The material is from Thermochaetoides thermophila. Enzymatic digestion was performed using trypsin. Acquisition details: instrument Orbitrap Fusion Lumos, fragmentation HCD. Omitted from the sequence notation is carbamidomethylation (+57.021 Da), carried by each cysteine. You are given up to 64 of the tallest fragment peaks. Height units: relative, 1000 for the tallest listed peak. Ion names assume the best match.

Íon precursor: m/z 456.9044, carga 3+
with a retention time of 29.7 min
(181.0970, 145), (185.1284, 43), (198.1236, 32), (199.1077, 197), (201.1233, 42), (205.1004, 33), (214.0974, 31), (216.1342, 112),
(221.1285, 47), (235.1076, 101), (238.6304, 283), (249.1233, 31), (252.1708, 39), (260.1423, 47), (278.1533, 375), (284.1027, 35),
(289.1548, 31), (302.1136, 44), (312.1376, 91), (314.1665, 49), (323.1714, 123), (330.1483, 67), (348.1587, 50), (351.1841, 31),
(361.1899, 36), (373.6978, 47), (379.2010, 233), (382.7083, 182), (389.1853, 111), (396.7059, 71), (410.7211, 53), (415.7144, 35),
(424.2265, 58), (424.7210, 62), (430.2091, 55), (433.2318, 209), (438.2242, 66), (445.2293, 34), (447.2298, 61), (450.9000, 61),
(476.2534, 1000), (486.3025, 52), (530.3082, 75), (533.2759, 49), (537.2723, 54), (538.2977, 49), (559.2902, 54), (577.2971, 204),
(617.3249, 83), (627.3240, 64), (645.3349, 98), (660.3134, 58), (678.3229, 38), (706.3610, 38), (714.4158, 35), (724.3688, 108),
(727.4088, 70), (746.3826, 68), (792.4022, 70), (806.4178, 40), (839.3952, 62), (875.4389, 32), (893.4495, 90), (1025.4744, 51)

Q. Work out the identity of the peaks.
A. [(181.0970, "y3-H2O++"), (198.1236, "b2-H2O+"), (199.1077, "b2-NH3+"), (216.1342, "b2+"), (221.1285, "int(FT-CO)"), (238.6304, "y4++"), (249.1233, "int(FT)"), (260.1423, "y2-H2O+"), (278.1533, "y2+"), (289.1548, "y5++"), (302.1136, "int(WD)"), (312.1376, "int(PTM-H2O)"), (314.1665, "b5-H2O++"), (323.1714, "b5++"), (330.1483, "int(PTM)"), (361.1899, "y3-H2O+"), (379.2010, "y3+"), (396.7059, "b6++"), (430.2091, "int(KWD)"), (438.2242, "b7-H2O++"), (447.2298, "b7++"), (450.9000, "p-H2O+++"), (476.2534, "y4+"), (530.3082, "b4+"), (537.2723, "b9-H2O++"), (559.2902, "y5-H2O+"), (577.2971, "y5+"), (627.3240, "b5-H2O+"), (645.3349, "b5+"), (706.3610, "y6-H2O+"), (724.3688, "y6+"), (792.4022, "b6+"), (839.3952, "y7+"), (875.4389, "b7-H2O+"), (893.4495, "b7+"), (1025.4744, "y8+")]

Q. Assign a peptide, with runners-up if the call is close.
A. SKKWDFTPTMK
Assignment confidence: 0.99

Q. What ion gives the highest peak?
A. m/z 476.2534 represents y4+, namely the last 4 residues (PTMK), charge 1+.